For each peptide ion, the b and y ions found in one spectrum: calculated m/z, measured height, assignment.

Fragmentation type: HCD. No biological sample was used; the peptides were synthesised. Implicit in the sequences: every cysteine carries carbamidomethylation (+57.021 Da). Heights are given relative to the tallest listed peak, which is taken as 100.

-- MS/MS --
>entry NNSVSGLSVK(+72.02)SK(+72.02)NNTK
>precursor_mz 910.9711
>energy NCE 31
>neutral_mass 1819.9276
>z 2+
#mass/charge	rel_int	assignment
147.113	15	y1
229.093	100	b2
248.160	6	y2
316.125	44	b3
362.203	18	y3
415.194	7	b4
476.246	32	y4
502.226	8	b5
559.247	1	b6
631.851	3	y10(2+)
672.331	5	b7
673.352	7	b12(2+)
676.362	16	y5
759.363	6	b8
763.394	56	y6
963.511	47	y7
1062.579	28	y8
1149.611	74	y9
1262.695	9	y10
1319.717	34	y11
1406.749	67	y12
1505.817	10	y13
1592.849	7	y14

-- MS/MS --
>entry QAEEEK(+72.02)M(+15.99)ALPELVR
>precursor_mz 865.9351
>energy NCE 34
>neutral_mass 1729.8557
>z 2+
#mass/charge	rel_int	assignment
175.119	21	y1
200.103	6	b2
274.187	6	y2
329.146	10	b3
387.271	7	y3
613.367	100	y5
726.451	23	y6
797.488	35	y7
944.523	21	y8
1144.639	6	y9
1273.682	6	y10

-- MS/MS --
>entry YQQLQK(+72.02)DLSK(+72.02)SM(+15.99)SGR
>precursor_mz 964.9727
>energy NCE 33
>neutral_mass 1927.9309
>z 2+
#mass/charge	rel_int	assignment
175.119	11	y1
232.140	11	y2
292.129	100	b2
319.172	15	y3
420.188	63	b3
466.208	10	y4
533.272	18	b4
553.240	38	y5
661.330	5	b5
753.356	24	y6
840.388	42	y7
953.472	32	y8
1068.499	52	y9
1268.615	50	y10
1396.674	38	y11
1509.758	23	y12
1637.816	11	y13

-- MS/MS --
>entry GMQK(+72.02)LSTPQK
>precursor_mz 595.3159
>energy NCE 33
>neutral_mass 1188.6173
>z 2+
#mass/charge	rel_int	assignment
147.113	11	y1
189.069	15	b2
275.171	7	y2
317.128	13	b3
372.224	100	y3
437.256	1	y7(2+)
473.272	26	y4
501.285	4	y8(2+)
517.244	20	b4
560.304	49	y5
630.328	5	b5
673.388	57	y6
873.504	45	y7
1001.563	19	y8

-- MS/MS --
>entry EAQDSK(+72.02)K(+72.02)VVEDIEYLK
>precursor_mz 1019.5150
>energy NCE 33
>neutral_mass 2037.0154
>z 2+
#mass/charge	rel_int	assignment
147.113	33	y1
201.087	9	b2
260.197	37	y2
329.146	17	b3
423.260	57	y3
444.173	9	b4
552.303	43	y4
665.387	36	y5
731.321	8	b6
754.416	5	y11(2+)
780.414	36	y6
889.920	13	b14(2+)
909.456	54	y7
931.437	10	b7
1008.525	94	y8
1030.505	14	b8
1107.593	100	y9
1307.709	72	y10
1507.825	24	y11
1594.857	17	y12
1709.884	15	y13

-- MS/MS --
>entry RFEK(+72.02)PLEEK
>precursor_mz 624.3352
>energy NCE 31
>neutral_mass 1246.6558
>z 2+
#mass/charge	rel_int	assignment
147.113	100	y1
276.155	58	y2
304.177	4	b2
308.171	2	y5(2+)
317.171	11	b4(2+)
365.698	15	b5(2+)
405.198	15	y3
422.240	2	b6(2+)
433.219	17	b3
472.750	1	y7(2+)
486.761	2	b7(2+)
518.282	4	y4
546.285	1	y8(2+)
551.282	2	b8(2+)
615.335	16	y5
633.336	31	b4
730.388	4	b5
843.472	22	b6
972.515	28	b7
1101.557	5	b8